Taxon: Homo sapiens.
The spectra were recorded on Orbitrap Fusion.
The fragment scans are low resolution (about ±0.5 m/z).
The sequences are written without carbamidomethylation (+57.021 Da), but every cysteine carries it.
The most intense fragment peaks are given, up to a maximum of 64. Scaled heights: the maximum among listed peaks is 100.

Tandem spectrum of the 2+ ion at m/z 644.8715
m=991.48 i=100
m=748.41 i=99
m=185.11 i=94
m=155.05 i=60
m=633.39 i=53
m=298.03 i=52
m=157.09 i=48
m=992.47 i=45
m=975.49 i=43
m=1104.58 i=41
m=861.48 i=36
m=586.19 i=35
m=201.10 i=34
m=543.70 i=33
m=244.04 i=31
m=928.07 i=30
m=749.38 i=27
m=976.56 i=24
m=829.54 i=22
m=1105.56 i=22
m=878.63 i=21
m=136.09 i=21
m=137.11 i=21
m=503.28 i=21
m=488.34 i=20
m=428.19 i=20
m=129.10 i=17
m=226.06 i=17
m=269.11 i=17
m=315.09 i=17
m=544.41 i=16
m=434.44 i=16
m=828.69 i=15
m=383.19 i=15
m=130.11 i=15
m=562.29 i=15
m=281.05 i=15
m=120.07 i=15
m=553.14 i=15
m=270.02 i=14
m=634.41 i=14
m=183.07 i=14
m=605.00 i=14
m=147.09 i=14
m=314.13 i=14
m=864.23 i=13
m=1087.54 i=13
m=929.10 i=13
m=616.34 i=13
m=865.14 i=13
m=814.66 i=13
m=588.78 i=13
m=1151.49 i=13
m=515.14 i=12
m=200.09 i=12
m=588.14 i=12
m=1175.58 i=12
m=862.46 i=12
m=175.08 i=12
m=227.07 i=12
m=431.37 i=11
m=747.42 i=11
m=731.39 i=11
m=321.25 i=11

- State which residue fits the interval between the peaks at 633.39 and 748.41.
  The gap comes to 115.02. The residue that fits is aspartate (D), residue mass 115.03.

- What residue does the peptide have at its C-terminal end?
  That is arginine (R).

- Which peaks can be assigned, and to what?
  y2 +K(+8.01)R(+10.01): 321.25
y3 +L: 434.44
y4 +Q: 562.29
y5 +A: 633.39
y6 +D: 748.41
y7 +I: 861.48
y7(2+): 431.37
y8 +N: 975.49
y8(2+): 488.34
y9 +E: 1104.58
y10 +A: 1175.58
b3 +LAE: 314.13
b4 +N: 428.19
y5-NH3: 616.34
y6-NH3: 731.39
a2: 157.09
y1 or b2: 185.11
b10-NH3 or y9-NH3: 1087.54
y5+i: 634.41
y6+i: 749.38
y7+i: 862.46
y8+i: 976.56
y9+i: 1105.56

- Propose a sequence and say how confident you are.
  LAENIDAQLK(+8.01)R(+10.01) (99%)

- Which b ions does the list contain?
  b3 and b4.

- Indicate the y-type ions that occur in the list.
  y2, y3, y4, y5, y6, y7, y8, y9 and y10.

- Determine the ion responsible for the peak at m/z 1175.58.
  m/z 1175.58 is assigned as y10, that is, the last 10 residues (AENIDAQLKR), charge 1+.